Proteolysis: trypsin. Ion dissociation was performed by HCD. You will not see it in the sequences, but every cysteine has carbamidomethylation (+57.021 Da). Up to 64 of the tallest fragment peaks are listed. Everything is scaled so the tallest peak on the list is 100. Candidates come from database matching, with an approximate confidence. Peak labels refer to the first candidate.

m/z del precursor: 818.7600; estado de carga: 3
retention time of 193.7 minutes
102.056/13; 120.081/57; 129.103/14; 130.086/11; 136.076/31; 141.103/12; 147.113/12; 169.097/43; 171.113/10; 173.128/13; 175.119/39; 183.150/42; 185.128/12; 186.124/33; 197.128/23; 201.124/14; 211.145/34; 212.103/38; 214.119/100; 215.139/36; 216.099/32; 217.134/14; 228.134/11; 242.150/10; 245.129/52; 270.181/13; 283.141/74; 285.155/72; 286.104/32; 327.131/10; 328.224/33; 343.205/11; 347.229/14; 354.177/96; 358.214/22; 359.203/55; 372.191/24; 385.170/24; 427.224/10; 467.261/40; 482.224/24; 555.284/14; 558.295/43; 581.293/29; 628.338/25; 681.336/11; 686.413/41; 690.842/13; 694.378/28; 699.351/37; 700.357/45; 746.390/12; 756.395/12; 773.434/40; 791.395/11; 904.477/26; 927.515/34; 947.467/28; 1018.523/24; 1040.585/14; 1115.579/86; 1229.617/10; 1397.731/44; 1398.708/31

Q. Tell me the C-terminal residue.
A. K = lysine.

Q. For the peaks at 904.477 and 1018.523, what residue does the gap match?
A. Gap of 114.046 observed, consistent with residue mass 114.043 for asparagine (N).

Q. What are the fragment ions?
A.
- 147.113: y1+
- 347.229: y3+
- 686.413: y6+
- 773.434: y7+
- 904.477: y8+
- 1018.523: y9+
- 1115.579: y10+
- 558.295: y10++
- 1229.617: y11+
- 1397.731: y13+
- 699.351: y13++
- 214.119: b2+
- 285.155: b3+
- 372.191: b4+
- 700.357: b7+
- 129.103: y1-H2O+
- 130.086: y1-NH3+
- 690.842: y13-NH3++
- 354.177: b4-H2O+
- 467.261: b5-H2O+
- 581.293: b6-H2O+
- 186.124: a2+
- 141.103: internal PA-CO
- 169.097: internal PA
- 171.113: internal VA
- 173.128: internal SL-CO
- 183.150: internal IP-CO
- 201.124: internal SL
- 211.145: internal IP
- 212.103: internal NP
- 216.099: internal NT
- 217.134: internal PF-CO
- 228.134: internal LN
- 245.129: internal PF
- 283.141: internal PAN
- 358.214: internal PFI
- 102.056: immonium E
- 120.081: immonium F

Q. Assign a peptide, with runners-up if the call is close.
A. [Carbamyl]-AVASLNTPFIPANPNMSPLESIK
Estimated probability: 99%
Other possibilities: nothing close

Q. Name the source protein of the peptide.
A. Bifunctional epoxide hydrolase 2 (EPHX2, P34913), residues 354 to 376.

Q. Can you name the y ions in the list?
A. y1, y3, y6, y7, y8, y9, y10, y11 and y13.

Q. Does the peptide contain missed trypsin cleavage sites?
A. None present.